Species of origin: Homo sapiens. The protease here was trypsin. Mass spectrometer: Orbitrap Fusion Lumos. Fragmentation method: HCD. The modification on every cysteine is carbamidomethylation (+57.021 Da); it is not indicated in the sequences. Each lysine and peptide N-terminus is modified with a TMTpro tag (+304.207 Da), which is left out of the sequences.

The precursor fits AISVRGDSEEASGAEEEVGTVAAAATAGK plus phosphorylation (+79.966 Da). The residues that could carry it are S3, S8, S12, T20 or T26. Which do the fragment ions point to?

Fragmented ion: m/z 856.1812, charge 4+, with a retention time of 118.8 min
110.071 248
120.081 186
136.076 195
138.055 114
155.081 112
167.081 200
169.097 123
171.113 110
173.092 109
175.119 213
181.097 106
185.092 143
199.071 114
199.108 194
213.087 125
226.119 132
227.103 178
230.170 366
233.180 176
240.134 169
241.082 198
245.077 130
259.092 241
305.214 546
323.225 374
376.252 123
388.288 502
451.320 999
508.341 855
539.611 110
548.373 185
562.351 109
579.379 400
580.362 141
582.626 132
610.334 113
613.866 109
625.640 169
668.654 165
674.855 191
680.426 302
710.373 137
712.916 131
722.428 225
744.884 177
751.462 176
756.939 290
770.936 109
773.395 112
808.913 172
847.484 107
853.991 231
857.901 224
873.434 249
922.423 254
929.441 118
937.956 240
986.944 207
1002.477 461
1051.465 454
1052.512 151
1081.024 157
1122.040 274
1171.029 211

With the modification on S12 there is a fit to b9(2+) at 610.334, b10(2+) at 674.855 and b11(2+) at 710.373; with it on S8 there is not. S12 accounts for b14(2+) at 857.901, b15(2+) at 922.423 and b17(2+) at 1051.465, which T20 cannot do. Agreement with b9(2+) at 610.334, b10(2+) at 674.855 and b11(2+) at 710.373 is found for S12 but not for S3. With the modification at S12, the peptide reads AISVRGDSEEAS(ph)GAEEEVGTVAAAATAGK.

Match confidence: confident
Assigned peaks:
ion	m/z
y1	451.320
y2	508.341
y3	579.379
y4	680.426
y5	751.462
b1	376.252
b9(2+)	610.334
b10(2+)	674.855
b11(2+)	710.373
b14(2+)	857.901
b15(2+)	922.423
b16(2+)	986.944
b17(2+)	1051.465
y3-17	562.351
b12-98(2+)	744.884
b13-98(2+)	773.395
b14-98(2+)	808.913
b15-98(2+)	873.434
b16-98(2+)	937.956
b17-98(2+)	1002.477
b20-18(2+)	1171.029
a3	548.373
AT-18 internal	155.081
VA internal	171.113
AT internal	173.092
EE-18 internal	241.082
EE internal	259.092
whole tag	305.214